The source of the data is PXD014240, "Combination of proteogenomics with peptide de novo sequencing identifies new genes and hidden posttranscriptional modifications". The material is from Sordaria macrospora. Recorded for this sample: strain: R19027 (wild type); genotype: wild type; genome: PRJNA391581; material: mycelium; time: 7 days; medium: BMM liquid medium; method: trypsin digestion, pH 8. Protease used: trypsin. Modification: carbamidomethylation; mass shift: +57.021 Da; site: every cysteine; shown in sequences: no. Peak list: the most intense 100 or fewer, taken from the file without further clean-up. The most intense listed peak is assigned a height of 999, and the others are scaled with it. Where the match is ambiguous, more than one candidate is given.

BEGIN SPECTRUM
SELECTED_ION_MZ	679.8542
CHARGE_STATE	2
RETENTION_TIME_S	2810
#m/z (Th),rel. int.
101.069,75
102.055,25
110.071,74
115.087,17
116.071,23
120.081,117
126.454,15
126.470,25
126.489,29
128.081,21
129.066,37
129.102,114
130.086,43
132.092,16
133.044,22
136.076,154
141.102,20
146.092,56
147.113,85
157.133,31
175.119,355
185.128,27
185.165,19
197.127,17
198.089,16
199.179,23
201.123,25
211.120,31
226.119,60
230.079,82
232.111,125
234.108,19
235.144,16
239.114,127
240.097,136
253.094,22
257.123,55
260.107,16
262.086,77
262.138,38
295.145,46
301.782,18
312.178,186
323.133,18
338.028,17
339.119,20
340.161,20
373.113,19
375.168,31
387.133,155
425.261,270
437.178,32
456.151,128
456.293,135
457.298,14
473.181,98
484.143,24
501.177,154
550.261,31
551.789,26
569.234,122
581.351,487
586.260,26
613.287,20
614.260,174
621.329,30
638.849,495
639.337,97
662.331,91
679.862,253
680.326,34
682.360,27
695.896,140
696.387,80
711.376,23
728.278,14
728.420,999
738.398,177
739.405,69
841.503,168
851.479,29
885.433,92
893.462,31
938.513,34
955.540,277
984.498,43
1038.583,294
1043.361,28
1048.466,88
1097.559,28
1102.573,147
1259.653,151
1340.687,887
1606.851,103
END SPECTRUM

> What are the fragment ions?
ion	m/z
y1	175.119
y2	312.178
y3	425.261
y5	581.351
y6	728.420
y7	841.503
y8	955.540
y9	1102.573
y9²⁺	551.789
b2	257.123
y2-NH3	295.145
y8-NH3	938.513
y9-CH4SO	1038.583
b2-H2O	239.114
b2-NH3	240.097
b3-CH4SO	340.161
b3-NH3	387.133
b4-NH3	501.177
b5-NH3	614.260
a1	101.069
internal-M(+15.99)N	262.086
internal-M(+15.99)NI	375.168
imm(H)	110.071
imm(F)	120.081

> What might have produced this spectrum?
{"QQM(+15.99)NIFGVIHR": "99%"}

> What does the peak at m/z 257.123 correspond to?
mz=257.123; ion=b2; description=the first 2 residues (QQ), charge 1+

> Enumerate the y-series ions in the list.
y1, y2, y3, y5, y6, y7, y8 and y9.